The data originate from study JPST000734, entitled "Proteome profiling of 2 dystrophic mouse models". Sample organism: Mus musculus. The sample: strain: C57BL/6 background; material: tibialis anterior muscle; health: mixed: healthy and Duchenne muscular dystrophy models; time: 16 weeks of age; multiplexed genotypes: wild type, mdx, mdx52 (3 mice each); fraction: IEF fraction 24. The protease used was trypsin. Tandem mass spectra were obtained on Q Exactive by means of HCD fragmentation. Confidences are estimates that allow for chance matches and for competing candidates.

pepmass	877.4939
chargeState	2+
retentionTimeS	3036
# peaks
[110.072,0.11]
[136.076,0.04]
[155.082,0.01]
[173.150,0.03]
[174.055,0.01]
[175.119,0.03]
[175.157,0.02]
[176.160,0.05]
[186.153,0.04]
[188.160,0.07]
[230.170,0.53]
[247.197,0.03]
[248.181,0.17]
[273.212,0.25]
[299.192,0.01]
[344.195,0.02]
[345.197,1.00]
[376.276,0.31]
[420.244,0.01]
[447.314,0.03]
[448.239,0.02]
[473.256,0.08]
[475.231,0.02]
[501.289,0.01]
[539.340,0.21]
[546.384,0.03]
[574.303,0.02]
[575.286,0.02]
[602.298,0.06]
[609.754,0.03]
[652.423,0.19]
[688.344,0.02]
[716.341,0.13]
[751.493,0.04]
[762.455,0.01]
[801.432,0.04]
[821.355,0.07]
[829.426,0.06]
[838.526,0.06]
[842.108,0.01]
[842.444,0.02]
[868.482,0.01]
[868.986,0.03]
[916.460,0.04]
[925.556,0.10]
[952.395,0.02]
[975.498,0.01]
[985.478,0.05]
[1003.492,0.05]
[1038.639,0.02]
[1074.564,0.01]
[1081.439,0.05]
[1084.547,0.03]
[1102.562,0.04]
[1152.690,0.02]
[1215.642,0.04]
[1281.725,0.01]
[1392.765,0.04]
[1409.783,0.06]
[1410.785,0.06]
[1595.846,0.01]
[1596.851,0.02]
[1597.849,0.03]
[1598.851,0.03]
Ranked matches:
  [TMT6plex]-N[Deamidated]QENISSVLYK[TMT6plex]: 0.50
  [TMT6plex]-N[Deamidated]QENLSSVLYK[TMT6plex]: 0.50
The sequence fits with Ile and with Leu.
Observed mass: 1752.973 Da
Marked peaks, assuming the first: b1 345.197, cleaved tag 230.170, y1 376.276, y2 539.340, y3 652.423, b4 716.341, y6 925.556, b2 473.256, y10 13C 1410.785, y10 1409.783, b3 602.298, y5 838.526, b5 829.426, b7 1003.492, b7-H2O 985.478, a5 801.432, b8 1102.562, immonium Y 136.076, y10-NH3 1392.765, y4 751.493, b9 1215.642, b6 916.460, b8-H2O 1084.547, precursor-NH3^2 868.986, y8 1152.690, a4 688.344, a3 574.303, y7 1038.639, a7 975.498, a8 1074.564, precursor-H2O^2 868.482, y9 1281.725